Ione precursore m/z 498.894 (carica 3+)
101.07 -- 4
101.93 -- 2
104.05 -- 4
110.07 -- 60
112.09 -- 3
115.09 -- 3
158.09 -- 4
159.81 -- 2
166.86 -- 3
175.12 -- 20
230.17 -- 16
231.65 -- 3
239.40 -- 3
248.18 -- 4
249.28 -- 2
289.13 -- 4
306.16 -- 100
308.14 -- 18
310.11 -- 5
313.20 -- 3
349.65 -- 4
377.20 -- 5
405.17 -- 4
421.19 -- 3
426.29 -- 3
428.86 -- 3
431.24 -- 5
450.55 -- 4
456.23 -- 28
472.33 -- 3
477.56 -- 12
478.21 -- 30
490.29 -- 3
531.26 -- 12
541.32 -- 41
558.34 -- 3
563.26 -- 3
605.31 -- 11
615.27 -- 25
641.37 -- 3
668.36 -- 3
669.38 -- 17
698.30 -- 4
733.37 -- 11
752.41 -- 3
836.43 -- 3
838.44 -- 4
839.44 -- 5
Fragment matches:
m/z 175.12: y1
m/z 306.16: y2
m/z 421.19: y3
m/z 478.21: y4
m/z 615.27: y5
m/z 308.14: y5²⁺
m/z 377.20: b1
m/z 490.29: b2
m/z 605.31: b3
m/z 733.37: b4
m/z 158.09: y1-NH3
m/z 289.13: y2-NH3
m/z 698.30: y6-CH4SO
m/z 426.29: b2-CH4SO
m/z 541.32: b3-CH4SO
m/z 669.38: b4-CH4SO
m/z 477.56: p-CH4SO³⁺
m/z 310.11: HGD internal
m/z 101.07: Imm-Q
m/z 104.05: Imm-M
m/z 110.07: Imm-H
m/z 112.09: Imm-R-NH3
m/z 230.17: intact tag
Proposed peptide: (+229.16)-M(+15.99)LDQM(+15.99)HGDMR
Probability correct: 0.99
Explained intensity: 78% | Backbone bonds with an ion: 9 of 9 | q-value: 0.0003 | Precursor neutral mass: 1493.660 Da | Stretches of unproven order: none

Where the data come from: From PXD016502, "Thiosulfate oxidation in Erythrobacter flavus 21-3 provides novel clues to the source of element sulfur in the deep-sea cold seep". The sample material stems from Qipengyuania flava. The sample: strain: 21-3; genome: CP032228; material: cells; genotype: wild type; medium: 2216E marine broth in artificial seawater. Digestion protease: trypsin. The fragmentation method was HCD, and the measurements were made on Q Exactive Plus.